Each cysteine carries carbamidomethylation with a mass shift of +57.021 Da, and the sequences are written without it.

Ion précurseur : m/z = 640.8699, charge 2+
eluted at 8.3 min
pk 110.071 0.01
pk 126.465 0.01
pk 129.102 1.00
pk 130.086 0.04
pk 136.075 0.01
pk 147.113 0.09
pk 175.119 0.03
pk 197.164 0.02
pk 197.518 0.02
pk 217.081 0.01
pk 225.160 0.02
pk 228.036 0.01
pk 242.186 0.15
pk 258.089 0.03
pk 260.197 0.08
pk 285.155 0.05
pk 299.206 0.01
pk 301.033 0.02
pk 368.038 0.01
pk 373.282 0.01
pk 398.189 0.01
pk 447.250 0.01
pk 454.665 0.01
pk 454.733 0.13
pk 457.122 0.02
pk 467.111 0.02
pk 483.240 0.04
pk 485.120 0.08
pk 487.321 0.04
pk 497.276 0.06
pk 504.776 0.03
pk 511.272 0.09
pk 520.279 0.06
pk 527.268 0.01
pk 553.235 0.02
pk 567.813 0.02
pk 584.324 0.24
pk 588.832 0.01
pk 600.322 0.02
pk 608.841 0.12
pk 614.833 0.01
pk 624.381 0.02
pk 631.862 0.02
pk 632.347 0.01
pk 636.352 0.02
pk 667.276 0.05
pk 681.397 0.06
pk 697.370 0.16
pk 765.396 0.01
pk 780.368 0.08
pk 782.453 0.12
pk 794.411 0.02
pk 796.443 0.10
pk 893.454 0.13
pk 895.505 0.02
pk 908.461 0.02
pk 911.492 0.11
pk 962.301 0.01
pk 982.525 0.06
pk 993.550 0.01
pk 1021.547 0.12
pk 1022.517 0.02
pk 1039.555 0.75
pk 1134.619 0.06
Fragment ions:
H immonium	110.07
y1-H2O	129.10
y1-NH3	130.09
y1	147.11
b2-NH3	225.16
b2	242.19
y2	260.20
b3	299.21
y3	373.28
y8-H2O²⁺	447.25
b9²⁺	454.73
y4	487.32
b10²⁺	511.27
y10²⁺	520.28
b11²⁺	567.81
y11²⁺	584.32
y5	624.38
precursor-H2O²⁺	631.86
precursor-NH3²⁺	632.35
y6	681.40
y7	782.45
b8	794.41
b9	908.46
y8	911.49
y9	982.53
a10	993.55
b10	1021.55
y10-NH3	1022.52
y10	1039.56
b11	1134.62
Proposed sequence: LKGAETGHNLLK
Posterior probability: 0.99
Alternative assignments: none in contention
Elemental formula: C56H97N17O17 | Calculated monoisotopic mass: 1279.7248 Da | Backbone bonds with an ion: 11 of 11 | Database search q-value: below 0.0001 | Protein match: Vacuolar ATP synthase subunit D (SMACR_03798, A0A8S9A0P1) | Protein positions: 6-17

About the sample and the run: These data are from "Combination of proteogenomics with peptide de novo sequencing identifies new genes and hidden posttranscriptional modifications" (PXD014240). Source organism: Sordaria macrospora. The sample: strain: R19027 (wild type); genotype: wild type; genome: PRJNA391581; material: mycelium; time: 7 days; medium: BMM liquid medium; method: trypsin digestion, pH 8. The digestion used trypsin.